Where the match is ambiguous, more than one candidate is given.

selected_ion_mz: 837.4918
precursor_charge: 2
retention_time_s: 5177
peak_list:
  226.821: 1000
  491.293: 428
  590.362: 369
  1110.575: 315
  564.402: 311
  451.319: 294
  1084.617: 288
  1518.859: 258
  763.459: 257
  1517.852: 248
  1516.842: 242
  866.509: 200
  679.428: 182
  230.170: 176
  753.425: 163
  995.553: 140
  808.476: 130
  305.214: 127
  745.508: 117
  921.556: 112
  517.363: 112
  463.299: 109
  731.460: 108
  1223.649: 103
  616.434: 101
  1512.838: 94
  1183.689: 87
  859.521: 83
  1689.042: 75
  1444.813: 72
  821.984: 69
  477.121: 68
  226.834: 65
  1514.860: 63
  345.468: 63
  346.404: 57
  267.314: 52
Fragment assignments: 305.214 intact tag, 451.319 y1, 463.299 a1, 491.293 b1, 564.402 y2, 590.362 b2, 679.428 y3, 753.425 b3, 808.476 y4, 866.509 b4, 921.556 y5, 995.553 b5, 1084.617 y6, 1110.575 b6, 1183.689 y7, 1223.649 b7
Sequences that fit:
* [TMTpro]-WVYLEDLK[TMTpro] (99%)
Modified residues: a TMTpro tag on the N-terminus and a TMTpro tag on K8 | Calculated monoisotopic mass: 1672.9685 Da | Precursor error: +0.3 ppm | Explained intensity: 50%
Probably mixed in: [TMTpro]-VIVDQINMVDGFLPASGK[TMTpro] [z=3] - 517.363 b2, 616.434 b3, 731.460 b4, 763.459 y5, 859.521 b5

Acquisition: Proteins were cut into peptides with trypsin. The spectra were recorded on Orbitrap Fusion Lumos.